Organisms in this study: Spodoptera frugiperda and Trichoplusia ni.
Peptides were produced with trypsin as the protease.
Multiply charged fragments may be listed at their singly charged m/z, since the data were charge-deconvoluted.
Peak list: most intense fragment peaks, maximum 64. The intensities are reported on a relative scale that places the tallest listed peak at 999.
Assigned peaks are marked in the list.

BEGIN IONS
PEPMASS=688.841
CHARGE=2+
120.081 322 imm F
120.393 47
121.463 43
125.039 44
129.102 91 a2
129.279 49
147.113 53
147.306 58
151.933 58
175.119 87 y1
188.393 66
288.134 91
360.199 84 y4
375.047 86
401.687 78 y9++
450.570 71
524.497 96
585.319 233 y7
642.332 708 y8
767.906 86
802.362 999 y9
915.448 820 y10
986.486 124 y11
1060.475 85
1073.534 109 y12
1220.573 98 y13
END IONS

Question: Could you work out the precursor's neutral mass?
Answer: Taking the proton mass 1.00728 off the m/z and then multiplying by 2 gives 1375.667 Da.

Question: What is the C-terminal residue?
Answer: R, arginine.

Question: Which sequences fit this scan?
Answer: GVFSALC[Carbamidomethyl]GPGAGGAR
Reliability: almost certain
Other candidates: -

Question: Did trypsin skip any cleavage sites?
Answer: None were missed.

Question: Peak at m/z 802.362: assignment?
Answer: m/z 802.362, ion y9, the last 9 residues (CGPGAGGAR), charge 1+.

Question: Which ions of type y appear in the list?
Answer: y1, y4, y7, y8, y9, y10, y11, y12 and y13.

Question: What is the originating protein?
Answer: E3 ubiquitin-protein ligase listerin (LOC113501417, A0A7E5WD43, Trichoplusia ni), residues 838 to 852.